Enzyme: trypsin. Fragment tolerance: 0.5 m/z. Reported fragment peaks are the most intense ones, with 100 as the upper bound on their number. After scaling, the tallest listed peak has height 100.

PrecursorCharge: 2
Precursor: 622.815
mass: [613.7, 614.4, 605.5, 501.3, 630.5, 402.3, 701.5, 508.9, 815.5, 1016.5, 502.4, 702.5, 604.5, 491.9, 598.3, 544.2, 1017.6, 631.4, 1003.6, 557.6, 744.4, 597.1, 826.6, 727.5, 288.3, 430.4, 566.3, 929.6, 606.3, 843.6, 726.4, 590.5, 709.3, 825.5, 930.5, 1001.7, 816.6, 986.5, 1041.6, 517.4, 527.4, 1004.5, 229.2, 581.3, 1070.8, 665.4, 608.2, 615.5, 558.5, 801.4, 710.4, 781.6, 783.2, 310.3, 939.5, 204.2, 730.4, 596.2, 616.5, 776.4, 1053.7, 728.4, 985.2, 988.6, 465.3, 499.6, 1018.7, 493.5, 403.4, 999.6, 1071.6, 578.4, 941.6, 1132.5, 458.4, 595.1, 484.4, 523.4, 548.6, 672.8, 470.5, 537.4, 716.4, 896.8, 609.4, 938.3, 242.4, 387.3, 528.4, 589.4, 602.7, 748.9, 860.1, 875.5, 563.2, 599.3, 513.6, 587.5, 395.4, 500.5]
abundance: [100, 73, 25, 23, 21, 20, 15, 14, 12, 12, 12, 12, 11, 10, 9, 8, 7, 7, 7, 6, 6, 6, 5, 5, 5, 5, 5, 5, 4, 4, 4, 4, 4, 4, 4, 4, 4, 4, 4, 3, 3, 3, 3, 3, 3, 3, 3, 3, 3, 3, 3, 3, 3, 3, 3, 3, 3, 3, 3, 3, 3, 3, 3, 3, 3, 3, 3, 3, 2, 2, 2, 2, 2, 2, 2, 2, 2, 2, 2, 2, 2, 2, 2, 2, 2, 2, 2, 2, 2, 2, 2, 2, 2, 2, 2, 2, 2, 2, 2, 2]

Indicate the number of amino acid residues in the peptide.
Length: 11 residues.

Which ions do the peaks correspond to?
y3 (402.3); y4 (501.3); y5 (630.5); y6 (701.5); y7 (815.5); y8 (929.6); y9 (1016.5); y9++ (508.9); b2 (229.2); b5 (544.2); b7 (744.4); y4-NH3 (484.4); y9-NH3 (999.6); b5-NH3 (527.4); b6-NH3 (598.3); b7-H2O (726.4); b8-H2O (825.5); b9-H2O (939.5); a7 (716.4); prec-H2O++ (613.7); y3 isotope (403.4); b6-NH3 isotope (599.3); y5 isotope (631.4); y7 isotope (816.6); y9 isotope (1017.6)

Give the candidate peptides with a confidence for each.
IDSNNAEVNIR
Posterior probability: 99%

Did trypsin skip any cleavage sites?
Zero.

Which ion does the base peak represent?
m/z 613.7, ion prec-H2O++, the whole peptide after loss of water.

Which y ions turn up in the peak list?
y3, y4, y5, y6, y7, y8 and y9.

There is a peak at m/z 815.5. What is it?
m/z: 815.5 | Ion: y7 | Description: the last 7 residues (NAEVNIR), charge 1+